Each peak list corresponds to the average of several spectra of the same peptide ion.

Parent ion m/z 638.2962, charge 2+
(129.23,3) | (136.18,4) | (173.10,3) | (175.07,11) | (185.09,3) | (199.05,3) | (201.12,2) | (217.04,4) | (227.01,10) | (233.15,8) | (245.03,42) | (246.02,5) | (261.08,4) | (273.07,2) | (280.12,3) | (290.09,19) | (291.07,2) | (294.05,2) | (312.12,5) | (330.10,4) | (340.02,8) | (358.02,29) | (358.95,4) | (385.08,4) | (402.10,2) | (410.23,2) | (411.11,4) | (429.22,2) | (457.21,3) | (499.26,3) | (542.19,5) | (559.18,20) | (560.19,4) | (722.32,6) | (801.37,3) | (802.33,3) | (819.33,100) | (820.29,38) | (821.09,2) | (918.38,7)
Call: EDLVPYPGDDR, probability 99%
Modified residues: none; Formula: C55H82N14O21; Intensity explained: 86%; Bond coverage: 7 of 10; Residues the ladder does not order: E1-D2, P7-D9
Peak labels: 175.07: y1+ | 290.09: y2+ | 559.18: y5+ | 280.12: y5++ | 722.32: y6+ | 819.33: y7+ | 410.23: y7++ | 918.38: y8+ | 245.03: b2+ | 358.02: b3+ | 457.21: b4+ | 273.07: y2-NH3+ | 542.19: y5-NH3+ | 801.37: y7-H2O+ | 802.33: y7-NH3+ | 227.01: b2-H2O+ | 340.02: b3-H2O+ | 217.04: a2+ | 330.10: a3+ | 429.22: a4+ | 136.18: Imm-Y | 358.95: b3+ isotope | 560.19: y5+ isotope | 820.29: y7+ isotope

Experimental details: Taxon: Zea mays. The data were collected using HCD fragmentation. Low-resolution MS/MS; allow 0.5 m/z on fragment masses.